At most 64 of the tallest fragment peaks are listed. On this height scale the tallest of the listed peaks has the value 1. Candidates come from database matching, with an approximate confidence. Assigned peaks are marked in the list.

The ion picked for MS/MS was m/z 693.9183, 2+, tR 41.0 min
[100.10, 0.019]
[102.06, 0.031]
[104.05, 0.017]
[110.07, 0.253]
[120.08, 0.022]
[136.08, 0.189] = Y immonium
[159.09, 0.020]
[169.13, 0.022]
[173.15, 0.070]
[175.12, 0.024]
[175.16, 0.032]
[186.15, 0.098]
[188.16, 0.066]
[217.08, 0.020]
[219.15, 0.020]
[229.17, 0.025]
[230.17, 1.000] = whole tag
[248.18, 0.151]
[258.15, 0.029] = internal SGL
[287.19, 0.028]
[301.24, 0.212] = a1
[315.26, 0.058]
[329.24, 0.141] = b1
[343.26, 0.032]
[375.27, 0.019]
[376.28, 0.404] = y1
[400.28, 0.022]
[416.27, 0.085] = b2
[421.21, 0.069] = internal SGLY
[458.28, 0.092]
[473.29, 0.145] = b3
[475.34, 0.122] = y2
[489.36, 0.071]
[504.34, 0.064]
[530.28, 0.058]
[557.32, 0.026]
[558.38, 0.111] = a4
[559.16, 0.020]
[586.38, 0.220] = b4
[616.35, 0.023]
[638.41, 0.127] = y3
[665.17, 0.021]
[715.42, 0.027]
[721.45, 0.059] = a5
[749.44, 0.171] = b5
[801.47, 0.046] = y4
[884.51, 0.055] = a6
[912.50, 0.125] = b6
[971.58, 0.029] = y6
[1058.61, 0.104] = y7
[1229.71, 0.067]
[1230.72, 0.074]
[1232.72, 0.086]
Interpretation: [+229.1629]-VSGLYYVK[+229.1629]
Confidence: firm, 99%
PTMs: a TMT 6/10/11-plex tag on the N-terminus and a TMT 6/10/11-plex tag on K8 | Formula: C61[13C]8H109N11[15N]2O16 | Backbone bonds with an ion: 7 of 7 | Organism: Danio rerio | Neutral mass: 1385.822 Da | Stretches of unproven order: none

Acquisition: organism=Danio rerio. Sample details: material: testis; time: 21 days exposure. The proteins underwent trypsin digestion. MS/MS acquired on Q Exactive.